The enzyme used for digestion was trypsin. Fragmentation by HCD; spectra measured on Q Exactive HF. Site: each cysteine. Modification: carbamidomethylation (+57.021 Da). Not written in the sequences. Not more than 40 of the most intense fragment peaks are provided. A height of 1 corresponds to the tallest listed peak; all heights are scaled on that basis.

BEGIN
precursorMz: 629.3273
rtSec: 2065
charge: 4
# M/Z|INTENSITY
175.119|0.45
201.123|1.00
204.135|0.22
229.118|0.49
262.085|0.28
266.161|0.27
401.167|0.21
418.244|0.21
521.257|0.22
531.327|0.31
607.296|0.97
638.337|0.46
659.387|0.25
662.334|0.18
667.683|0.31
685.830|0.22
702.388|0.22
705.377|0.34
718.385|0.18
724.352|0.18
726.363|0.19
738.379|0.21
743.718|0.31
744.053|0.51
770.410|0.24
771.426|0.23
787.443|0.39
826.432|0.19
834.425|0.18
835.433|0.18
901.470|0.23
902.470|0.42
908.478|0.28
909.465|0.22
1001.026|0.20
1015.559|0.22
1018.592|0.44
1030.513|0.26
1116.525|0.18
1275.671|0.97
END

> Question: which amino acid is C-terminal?
Arginine, R.

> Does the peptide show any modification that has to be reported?
Modifications to report: none.

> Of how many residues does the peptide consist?
Peptide length = 21 residues.

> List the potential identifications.
GDIDLNAFQHKPYLDQQIKDR
Estimated probability: 0.99

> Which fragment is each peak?
175.119 is y1, 418.244 is y3, 531.327 is y4, 659.387 is y5, 787.443 is y6, 902.470 is y7, 1015.559 is y8, 1275.671 is y10, 638.337 is y10 2+, 702.388 is y11 2+, 908.478 is y14 2+, 1001.026 is y16 2+, 667.683 is y16 3+, 705.377 is y17 3+, 743.718 is y18 3+, 401.167 is b4, 770.410 is y6-NH3, 826.432 is y13-NH3 2+, 201.123 is int DI-CO, 229.118 is int DI, 266.161 is int HK, 744.053 is y18 3+ isotope

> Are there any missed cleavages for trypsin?
1: after K19.